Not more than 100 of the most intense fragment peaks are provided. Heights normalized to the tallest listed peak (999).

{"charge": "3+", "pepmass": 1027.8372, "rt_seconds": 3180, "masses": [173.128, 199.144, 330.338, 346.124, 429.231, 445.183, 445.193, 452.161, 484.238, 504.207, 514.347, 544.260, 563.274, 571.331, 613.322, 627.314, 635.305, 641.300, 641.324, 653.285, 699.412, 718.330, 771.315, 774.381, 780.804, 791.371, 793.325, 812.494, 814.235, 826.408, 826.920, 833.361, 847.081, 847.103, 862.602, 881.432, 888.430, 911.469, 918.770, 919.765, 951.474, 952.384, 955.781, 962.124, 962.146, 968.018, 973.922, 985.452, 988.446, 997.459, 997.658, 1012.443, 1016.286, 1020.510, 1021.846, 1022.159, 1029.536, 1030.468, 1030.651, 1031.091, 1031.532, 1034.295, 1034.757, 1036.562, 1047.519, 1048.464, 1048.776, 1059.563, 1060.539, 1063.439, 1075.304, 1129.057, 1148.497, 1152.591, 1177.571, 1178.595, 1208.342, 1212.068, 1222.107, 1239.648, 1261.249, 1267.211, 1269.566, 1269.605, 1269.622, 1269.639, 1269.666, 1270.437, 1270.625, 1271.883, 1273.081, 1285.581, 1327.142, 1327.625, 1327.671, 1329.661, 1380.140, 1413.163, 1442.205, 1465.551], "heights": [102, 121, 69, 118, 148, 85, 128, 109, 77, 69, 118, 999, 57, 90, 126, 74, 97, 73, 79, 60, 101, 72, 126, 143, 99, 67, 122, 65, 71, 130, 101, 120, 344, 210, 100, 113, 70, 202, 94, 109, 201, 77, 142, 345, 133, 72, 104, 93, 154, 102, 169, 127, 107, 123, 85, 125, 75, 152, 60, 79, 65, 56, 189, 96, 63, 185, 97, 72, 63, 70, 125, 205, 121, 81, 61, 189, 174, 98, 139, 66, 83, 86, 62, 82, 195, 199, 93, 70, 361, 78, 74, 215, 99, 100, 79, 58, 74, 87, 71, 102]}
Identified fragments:
y6+ 699.412
y9++ +HC[+57.0215]E 563.274
y19++ 1129.057
y20++ +P 1177.571
y22++ +PS 1269.622
y23++ +D 1327.142
y24+++ +T 918.770
y25++ +E 1442.205
b2+ +VV 199.144
b4+ +ET 429.231
b5+ +D 544.260
b6+ +P 641.324
b9+ +SPY 988.446
b10+ +C[+57.0215] 1148.497
b19++ 1047.519
a6+ 613.322
p-H2O+++ 1021.846
p-NH3+++ 1022.159
int ETD 346.124
int VETD 445.193
Assignment: VVETDPSPYC[+57.0215]IVAPDTVIHC[+57.0215]EGEPIKR [0.90]
Chemical formula: C134H213N35O44S2
Calculated monoisotopic mass: 3080.4947 Da
Precursor error: -1.6 ppm
Intensity explained: 26%
Cleavages seen: 12 of 26
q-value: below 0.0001
Source protein: Transitional endoplasmic reticulum ATPase (VCP, P55072)
Residues: 165-191
Taxon: Homo sapiens
Observed mass: 3080.490 Da
Order not fixed by the main ion series: I11-I18, C20-E21, G22-R27

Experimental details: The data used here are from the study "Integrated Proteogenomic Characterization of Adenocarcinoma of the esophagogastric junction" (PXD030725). Organism of origin: Homo sapiens. The sample: material: esophagogastric junction tissue. The digestion used trypsin. Recorded on autoflex.